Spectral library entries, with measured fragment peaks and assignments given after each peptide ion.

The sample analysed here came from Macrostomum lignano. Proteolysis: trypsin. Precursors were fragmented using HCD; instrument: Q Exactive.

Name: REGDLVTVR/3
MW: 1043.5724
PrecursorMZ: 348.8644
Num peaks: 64
101.071 2
102.055 2 immonium E
110.071 2
112.087 4 immonium R-17
115.021 1
115.087 3
116.071 4
120.081 11
128.107 1
129.102 9
130.086 2
130.098 1
136.076 2
141.102 2
142.097 2
143.118 4
147.112 2
155.118 2
157.097 1
157.108 3 y1-18
158.092 8 y1-17
160.042 2
169.133 2
173.128 19 int(VT-28)
175.119 41 y1
178.053 3
183.113 3 int(VT-18)
185.165 1
188.121 1 y3^2+
197.128 2
201.123 10 int(VT)
210.025 1
221.103 2
241.129 2
249.098 2
254.137 1
255.145 1
257.160 5 y2-17
263.142 2
274.187 11 y2
286.151 2 b2
288.203 2
296.171 2
331.208 6
336.130 1
341.217 1
343.172 4 b3
358.208 3 y3-17
360.199 2
369.187 2
375.234 69 y3
386.214 7
416.261 1
441.172 5 b4-17
456.292 4 y4-18
458.199 100 b4
474.303 14 y4
543.288 3 a5
553.273 1 b5-18
571.283 29 b5
598.356 1
625.345 4
642.356 2 a6
670.352 1 b6
Est. probability: 99%